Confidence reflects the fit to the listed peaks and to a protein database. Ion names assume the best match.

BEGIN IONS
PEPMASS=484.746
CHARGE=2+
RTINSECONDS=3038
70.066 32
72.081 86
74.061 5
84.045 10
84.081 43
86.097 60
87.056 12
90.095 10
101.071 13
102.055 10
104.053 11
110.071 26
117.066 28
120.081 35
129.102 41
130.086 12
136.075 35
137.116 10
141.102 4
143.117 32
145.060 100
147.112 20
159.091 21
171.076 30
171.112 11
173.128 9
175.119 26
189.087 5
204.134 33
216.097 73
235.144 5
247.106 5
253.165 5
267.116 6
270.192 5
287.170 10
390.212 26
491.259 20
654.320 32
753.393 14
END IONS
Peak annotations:
72.081 immonium V
74.061 immonium T
84.081 immonium K-NH3
117.066 a2
129.102 y1-H2O
130.086 y1-NH3
136.075 immonium Y
143.117 int. AV-CO
145.060 b2
147.112 y1
159.091 immonium W
171.112 int. AV
204.134 y2
216.097 b3
390.212 y3
491.259 y4
654.320 y5
753.393 y6
Proposed peptides: {"SGAVYTWGK": 0.99}
Mods: none; Theoretical neutral mass: 967.4763 Da; Backbone bonds with an ion: 7 of 8; Protein: E3 ubiquitin-protein ligase HERC2 (HERC2, O95714); Residues: 4215-4223; Organism: Homo sapiens; Neutral mass: 967.477 Da; Order not fixed by the main ion series: S1-G2

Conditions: Organism: Homo sapiens. Conditions of this sample: material: cultured cells; fraction: HILIC fraction 10. Protease: trypsin. The experiment used HCD for fragmentation.